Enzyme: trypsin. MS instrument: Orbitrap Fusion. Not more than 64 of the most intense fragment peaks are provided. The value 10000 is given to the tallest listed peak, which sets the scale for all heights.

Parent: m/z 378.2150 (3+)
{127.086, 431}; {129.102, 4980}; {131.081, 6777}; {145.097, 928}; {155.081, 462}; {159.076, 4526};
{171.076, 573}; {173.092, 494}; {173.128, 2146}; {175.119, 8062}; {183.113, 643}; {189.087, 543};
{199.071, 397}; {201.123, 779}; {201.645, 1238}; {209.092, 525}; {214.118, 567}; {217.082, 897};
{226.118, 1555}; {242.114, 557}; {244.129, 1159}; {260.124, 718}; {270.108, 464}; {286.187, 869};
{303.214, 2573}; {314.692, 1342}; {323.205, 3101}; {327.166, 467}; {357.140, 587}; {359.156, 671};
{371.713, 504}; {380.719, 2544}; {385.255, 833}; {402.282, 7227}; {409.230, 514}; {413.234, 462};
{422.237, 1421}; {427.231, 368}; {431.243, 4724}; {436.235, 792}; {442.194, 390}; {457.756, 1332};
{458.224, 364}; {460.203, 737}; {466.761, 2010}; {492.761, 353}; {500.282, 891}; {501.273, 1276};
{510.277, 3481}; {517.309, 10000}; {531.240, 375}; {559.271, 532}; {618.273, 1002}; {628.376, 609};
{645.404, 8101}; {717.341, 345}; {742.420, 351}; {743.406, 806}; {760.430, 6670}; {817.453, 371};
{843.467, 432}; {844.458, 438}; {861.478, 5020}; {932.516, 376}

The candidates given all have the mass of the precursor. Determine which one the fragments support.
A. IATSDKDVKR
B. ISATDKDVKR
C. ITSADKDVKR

(B)

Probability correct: 99%
Assignments:
mz,ion
131.081,SA-28 internal
145.097,AT-28 internal
155.081,AT-18 internal
159.076,SA internal
173.092,AT internal
173.128,a2
175.119,y1
183.113,b2-18
189.087,TD-28 internal
199.071,TD-18 internal
201.123,b2
201.645,y3^2+
217.082,TD internal
242.114,SAT-18 internal
244.129,DK internal
260.124,SAT internal
286.187,y2-17
303.214,y2
314.692,y5-17^2+
323.205,y5^2+
359.156,DKD internal
371.713,y6-18^2+
380.719,y6^2+
385.255,y3-17
402.282,y3
422.237,y7-18^2+
431.243,y7^2+
457.756,y8-18^2+
458.224,DKDV internal
460.203,TDKD internal
466.761,y8^2+
500.282,y4-17
501.273,y9-18^2+
510.277,y9^2+
517.309,y4
628.376,y5-17
645.404,y5
742.420,y6-18
743.406,y6-17
760.430,y6
843.467,y7-18
844.458,y7-17
861.478,y7
932.516,y8